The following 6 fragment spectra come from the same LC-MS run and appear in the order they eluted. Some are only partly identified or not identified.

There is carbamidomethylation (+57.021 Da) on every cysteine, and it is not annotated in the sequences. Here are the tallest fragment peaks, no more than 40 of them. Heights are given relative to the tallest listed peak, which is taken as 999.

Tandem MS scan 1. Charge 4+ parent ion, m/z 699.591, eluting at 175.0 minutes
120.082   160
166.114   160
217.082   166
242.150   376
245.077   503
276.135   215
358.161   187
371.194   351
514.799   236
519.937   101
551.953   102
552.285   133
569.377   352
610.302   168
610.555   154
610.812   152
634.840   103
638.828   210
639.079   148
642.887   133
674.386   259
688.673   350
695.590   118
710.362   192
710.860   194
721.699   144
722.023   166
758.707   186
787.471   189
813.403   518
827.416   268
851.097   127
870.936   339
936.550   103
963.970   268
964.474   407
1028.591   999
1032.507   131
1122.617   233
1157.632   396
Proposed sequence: DEIFQVHWSPHNETILASSGTDRR (prob. 0.90)
Calculated mass: 2794.3423 Da
Explained intensity: 50%
Protein's organism: Homo sapiens
Labelled peaks: y2^2 166.114, y13^2 710.362, y15^2 827.416, y15^3 551.953, y16^2 870.936, y17^2 963.970, y18^2 1032.507, y18^3 688.673, y19^3 721.699, y21^3 813.403, y21^4 610.302, y22^3 851.097, b2 245.077, b3 358.161, a2 217.082, imm(F) 120.082, y15^3 13C 552.285, y21^4 13C 610.555, y21^4 13C2 610.812, y13^2 13C 710.860, y17^2 13C 964.474

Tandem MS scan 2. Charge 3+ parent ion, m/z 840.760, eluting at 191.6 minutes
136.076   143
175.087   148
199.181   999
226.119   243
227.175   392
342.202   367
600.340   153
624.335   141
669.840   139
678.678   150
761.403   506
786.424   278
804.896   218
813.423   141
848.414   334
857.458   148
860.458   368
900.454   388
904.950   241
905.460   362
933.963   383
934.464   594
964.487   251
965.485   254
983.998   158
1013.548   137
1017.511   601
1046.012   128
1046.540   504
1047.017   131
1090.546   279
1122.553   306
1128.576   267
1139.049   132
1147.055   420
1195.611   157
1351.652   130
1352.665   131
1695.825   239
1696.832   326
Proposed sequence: IIDSGPQLSGSLDYNVVHSLYNK with an M+1 precursor (prob. 0.90)
Calculated mass: 2518.2704 Da
Explained intensity: 55%
Protein's organism: Homo sapiens
Labelled peaks: y5 624.335, y6 761.403, y7 860.458, y11 1351.652, y14^2 804.896, y15 1695.825, y15^2 848.414, y16^2 904.950, y18^2 1017.511, y19^2 1046.012, y21^2 1147.055, b2 227.175, b3 342.202, a2 199.181, int. PQ 226.119, imm(Y) 136.076, y16^2 13C 905.460, y11 13C 1352.665, y15 13C 1696.832

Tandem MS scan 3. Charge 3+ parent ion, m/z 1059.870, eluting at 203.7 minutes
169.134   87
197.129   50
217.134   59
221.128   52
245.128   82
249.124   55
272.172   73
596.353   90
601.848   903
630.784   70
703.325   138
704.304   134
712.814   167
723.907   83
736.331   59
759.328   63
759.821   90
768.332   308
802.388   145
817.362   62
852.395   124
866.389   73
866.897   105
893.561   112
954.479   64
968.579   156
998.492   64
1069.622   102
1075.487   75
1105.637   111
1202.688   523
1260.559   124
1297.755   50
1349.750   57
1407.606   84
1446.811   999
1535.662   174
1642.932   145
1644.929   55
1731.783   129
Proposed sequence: PAYSFHVSADGQM(+15.99)QPVPFPPDALIGPGIPR (prob. 0.90)
Calculated mass: 3176.5753 Da
Explained intensity: 83%
Protein's organism: Homo sapiens
Labelled peaks: y2 272.172, y6 596.353, y9 893.561, y11 1105.637, y12 1202.688, y12^2 601.848, y13 1349.750, y14 1446.811, y14^2 723.907, y16 1642.932, b6 703.325, b7 802.388, b10 1075.487, b12 1260.559, b12^2 630.784, b13 1407.606, b13^2 704.304, b14 1535.662, b14^2 768.332, b16 1731.783, b16^2 866.389, b14-H2O^2 759.328, b14-NH3^2 759.821, int. PV-CO 169.134, int. PV 197.129, int. PF-CO 217.134, int. PF 245.128, b16^2 13C 866.897

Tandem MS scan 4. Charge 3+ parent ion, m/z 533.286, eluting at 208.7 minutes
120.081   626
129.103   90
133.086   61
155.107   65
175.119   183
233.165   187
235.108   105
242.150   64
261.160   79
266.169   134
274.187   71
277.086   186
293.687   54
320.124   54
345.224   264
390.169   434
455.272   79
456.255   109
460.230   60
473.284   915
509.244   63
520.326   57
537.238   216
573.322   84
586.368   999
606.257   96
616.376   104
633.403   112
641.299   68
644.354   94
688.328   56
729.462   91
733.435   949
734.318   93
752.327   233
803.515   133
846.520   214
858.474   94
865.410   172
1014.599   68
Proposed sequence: M(+15.99)ELFSQLFIQAVR (prob. 0.99)
Calculated mass: 1596.8334 Da
Explained intensity: 82%
Protein's organism: Homo sapiens
Labelled peaks: y1 175.119, y2 274.187, y3 345.224, y4 473.284, y5 586.368, y5^2 293.687, y6 733.435, y7 846.520, b2 277.086, b3 390.169, b4 537.238, b6 752.327, b7 865.410, y4-H2O 455.272, y4-NH3 456.255, b5-H2O 606.257, b6-CH4SO 688.328, b6-H2O 734.318, a4 509.244, int. LF-CO 233.165, int. FS 235.108, int. QL 242.150, int. LF 261.160, imm(F) 120.081

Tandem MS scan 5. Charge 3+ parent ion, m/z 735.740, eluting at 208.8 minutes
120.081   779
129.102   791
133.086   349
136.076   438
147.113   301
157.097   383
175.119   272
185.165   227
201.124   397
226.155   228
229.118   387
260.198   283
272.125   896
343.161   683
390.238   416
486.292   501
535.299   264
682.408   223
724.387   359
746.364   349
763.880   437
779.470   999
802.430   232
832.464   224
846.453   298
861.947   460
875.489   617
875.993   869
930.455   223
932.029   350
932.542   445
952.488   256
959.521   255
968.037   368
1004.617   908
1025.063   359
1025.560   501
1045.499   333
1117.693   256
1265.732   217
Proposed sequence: (+43.01)-LDALSNFHFIPKPPVPEIK (prob. 0.99)
Calculated mass: 2204.1994 Da
Explained intensity: 63%
Protein's organism: Homo sapiens
Labelled peaks: y1 147.113, y2 260.198, y4 486.292, y6 682.408, y7 779.470, y7^2 390.238, y9 1004.617, y10 1117.693, y15^2 875.489, y16^2 932.029, y18^2 1025.063, b1 157.097, b2 272.125, b3 343.161, a1 129.102, int. LS 201.124, int. PK 226.155, imm(F) 120.081, y15^2 13C 875.993, y18^2 13C 1025.560

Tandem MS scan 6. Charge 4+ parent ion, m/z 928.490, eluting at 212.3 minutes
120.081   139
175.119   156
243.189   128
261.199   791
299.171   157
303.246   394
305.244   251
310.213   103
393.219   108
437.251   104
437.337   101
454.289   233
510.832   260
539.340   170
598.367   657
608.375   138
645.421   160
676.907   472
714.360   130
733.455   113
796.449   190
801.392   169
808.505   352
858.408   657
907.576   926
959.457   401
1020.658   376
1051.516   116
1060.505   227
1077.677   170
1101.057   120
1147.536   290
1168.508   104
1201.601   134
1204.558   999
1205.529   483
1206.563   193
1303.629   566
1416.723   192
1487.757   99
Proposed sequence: RIQSIPLVIGQFLEAVDQN(+0.98)TAIVGSTTGSNYYVR (prob. 0.35); alternatively RIQSIPLVIGQFLEAVDQ(+0.98)NTAIVGSTTGSNYYVR (prob. 0.35); alternatively RIQSIPLVIGQFLEAVDQNTAIVGSTTGSNYYVR with an M+1 precursor (prob. 0.25)
Protein's organism: Homo sapiens
Labelled peaks, assuming the first: y1 175.119, y3 437.251, y5 714.360, y6 801.392, y7 858.408, y8 959.457, y9 1060.505, y10 1147.536, y11 1204.558, y12 1303.629, y13 1416.723, y14 1487.757, b5 598.367, b7 808.505, b8 907.576, b8^2 454.289, b9 1020.658, b9^2 510.832, b10 1077.677, b10^2 539.340, b12^2 676.907, b13^2 733.455, int. IGQ 299.171, int. PLV 310.213, int. PLVIGQ 608.375, imm(F) 120.081

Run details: Taxon: Homo sapiens. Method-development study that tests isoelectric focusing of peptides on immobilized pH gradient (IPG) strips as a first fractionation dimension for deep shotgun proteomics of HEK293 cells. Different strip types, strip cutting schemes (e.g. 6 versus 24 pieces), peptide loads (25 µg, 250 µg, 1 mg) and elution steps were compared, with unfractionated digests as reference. HEK293 protein digest; peptides focused on 7 cm IPG strips (pH 3-10 linear or other gradients), strips cut into pieces, peptides eluted and analysed by LC-MS/MS on a Q Exactive. The sample: run type: fraction series; strain: HEK293; material: cells; dose: 250 µg peptide; fraction: 03. The digest was prepared with trypsin. Method used for fragmentation: HCD.